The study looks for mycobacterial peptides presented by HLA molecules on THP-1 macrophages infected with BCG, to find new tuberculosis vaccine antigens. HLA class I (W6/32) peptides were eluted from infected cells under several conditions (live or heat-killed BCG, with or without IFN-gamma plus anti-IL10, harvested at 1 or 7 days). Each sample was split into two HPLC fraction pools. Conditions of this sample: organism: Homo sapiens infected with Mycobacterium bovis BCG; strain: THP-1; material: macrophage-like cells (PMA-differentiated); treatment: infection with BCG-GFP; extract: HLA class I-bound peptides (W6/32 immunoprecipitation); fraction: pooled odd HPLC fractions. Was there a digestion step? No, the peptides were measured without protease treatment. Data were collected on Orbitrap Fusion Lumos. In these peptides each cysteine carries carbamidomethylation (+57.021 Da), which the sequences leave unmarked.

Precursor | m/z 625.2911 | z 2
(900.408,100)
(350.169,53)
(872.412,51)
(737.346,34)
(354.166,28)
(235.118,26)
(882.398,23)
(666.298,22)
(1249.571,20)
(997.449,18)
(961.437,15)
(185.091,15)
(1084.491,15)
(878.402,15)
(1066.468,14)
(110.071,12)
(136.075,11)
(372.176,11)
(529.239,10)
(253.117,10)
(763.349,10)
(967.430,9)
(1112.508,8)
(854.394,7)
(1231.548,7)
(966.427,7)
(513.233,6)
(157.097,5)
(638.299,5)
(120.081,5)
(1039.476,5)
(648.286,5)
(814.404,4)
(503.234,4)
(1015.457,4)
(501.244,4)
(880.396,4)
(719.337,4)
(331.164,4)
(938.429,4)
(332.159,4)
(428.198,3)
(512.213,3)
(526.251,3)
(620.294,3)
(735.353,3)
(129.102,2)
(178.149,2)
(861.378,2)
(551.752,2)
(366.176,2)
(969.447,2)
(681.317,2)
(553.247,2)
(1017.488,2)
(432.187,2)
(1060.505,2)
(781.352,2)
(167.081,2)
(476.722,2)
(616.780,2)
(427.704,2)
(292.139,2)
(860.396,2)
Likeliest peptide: HPHPGPNYPSF (prob. 0.99)
PTMs: none | Elemental formula: C59H76N16O15 | Error: +0.0 ppm | Cleavages seen: 9 of 10 | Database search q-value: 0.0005 | Precursor neutral mass: 1248.568 Da
Assigned peaks: {"y2 +SF": 253.117, "y3 +P": 350.169, "y4 +Y": 513.233, "y7 +GPN": 781.352, "y8 +P": 878.402, "y9 +H": 1015.457, "y10 +P": 1112.508, "b2 +HP": 235.118, "b3 +H": 372.176, "b5 +PG": 526.251, "b7 +PN": 737.346, "b8 +Y": 900.408, "b10 +PS": 1084.491, "y3-H2O": 332.159, "y8-H2O": 860.396, "y8-NH3": 861.378, "b3-H2O": 354.166, "b7-H2O": 719.337, "b8-H2O": 882.398, "a8": 872.412, "precursor-NH3++": 616.780, "precursor": 1249.571, "PS-CO internal": 157.097, "PS-H2O internal": 167.081, "PS internal": 185.091, "HPG internal": 292.139, "PGPN internal": 366.176, "GPNY internal": 432.187, "PGPNY internal": 529.239, "imm(H)": 110.071, "imm(F)": 120.081, "imm(Y)": 136.075}